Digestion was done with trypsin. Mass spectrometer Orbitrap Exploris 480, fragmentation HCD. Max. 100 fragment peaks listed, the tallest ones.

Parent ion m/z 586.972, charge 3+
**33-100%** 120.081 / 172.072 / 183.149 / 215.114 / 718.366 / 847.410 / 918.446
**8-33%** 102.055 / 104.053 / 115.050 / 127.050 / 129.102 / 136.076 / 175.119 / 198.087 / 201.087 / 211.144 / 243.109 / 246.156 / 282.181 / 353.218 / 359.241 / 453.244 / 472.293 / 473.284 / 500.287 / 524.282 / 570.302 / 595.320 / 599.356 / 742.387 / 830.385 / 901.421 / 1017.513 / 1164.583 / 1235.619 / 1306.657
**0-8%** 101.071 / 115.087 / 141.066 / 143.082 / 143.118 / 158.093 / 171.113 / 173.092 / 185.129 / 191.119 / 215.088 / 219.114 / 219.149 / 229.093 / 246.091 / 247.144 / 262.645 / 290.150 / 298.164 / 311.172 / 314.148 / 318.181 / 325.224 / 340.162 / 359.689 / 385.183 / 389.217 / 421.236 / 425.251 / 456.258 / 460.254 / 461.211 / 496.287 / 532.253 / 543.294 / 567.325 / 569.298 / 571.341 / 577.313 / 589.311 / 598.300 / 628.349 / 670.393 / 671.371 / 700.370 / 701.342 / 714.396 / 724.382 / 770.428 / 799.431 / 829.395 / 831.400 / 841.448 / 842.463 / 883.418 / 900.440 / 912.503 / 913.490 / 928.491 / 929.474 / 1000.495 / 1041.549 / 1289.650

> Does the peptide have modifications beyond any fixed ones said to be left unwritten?
Nope.

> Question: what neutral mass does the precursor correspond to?
1757.894 Da, where the mass equals 3 times (m/z − 1.00728).

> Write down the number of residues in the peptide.
It contains 18 residues.

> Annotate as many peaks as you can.
175.119 → y1
246.156 → y2
359.241 → y3
473.284 → y4
718.366 → y6
359.689 → y6^2
847.410 → y7
918.446 → y8
1017.513 → y9
1164.583 → y10
1235.619 → y11
1306.657 → y12
115.050 → b2
172.072 → b3
243.109 → b4
340.162 → b5
453.244 → b6
524.282 → b7
595.320 → b8
742.387 → b9
158.093 → y1-17
456.258 → y4-17
570.302 → y5-17
701.342 → y6-17
829.395 → y7-18
830.385 → y7-17
900.440 → y8-18
901.421 → y8-17
1000.495 → y9-17
577.313 → b8-18
724.382 → b9-18
215.114 → a4
425.251 → a6
496.287 → a7
567.325 → a8
714.396 → a9
115.087 → internal-AA-28
143.082 → internal-AA
143.118 → internal-VA-28
171.113 → internal-VA
173.092 → internal-AE-28
183.149 → internal-PI-28
185.129 → internal-IA
191.119 → internal-AF-28
201.087 → internal-AE
211.144 → internal-PI
219.114 → internal-AF
219.149 → internal-FV-28
229.093 → internal-NN
246.091 → internal-MN
247.144 → internal-FV
282.181 → internal-API
290.150 → internal-AAF
318.181 → internal-AFV
353.218 → internal-APIA
389.217 → internal-AAFV
500.287 → internal-PIAAF
599.356 → internal-PIAAFV
102.055 → imm(E)
104.053 → imm(M)
120.081 → imm(F)

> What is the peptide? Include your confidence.
GGGAPIAAFVAEMNNLAR
Confidence: 99%
Lower-ranked matches: n/a

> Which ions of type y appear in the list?
y1, y2, y3, y4, y6, y7, y8, y9, y10, y11 and y12.

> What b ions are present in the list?
b2, b3, b4, b5, b6, b7, b8 and b9.

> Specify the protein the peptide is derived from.
Peptidase S11 D-alanyl-D-alanine carboxypeptidase 1 (Amuc_1480, B2UL29), residues 133 to 150.

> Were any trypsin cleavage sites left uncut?
There are none.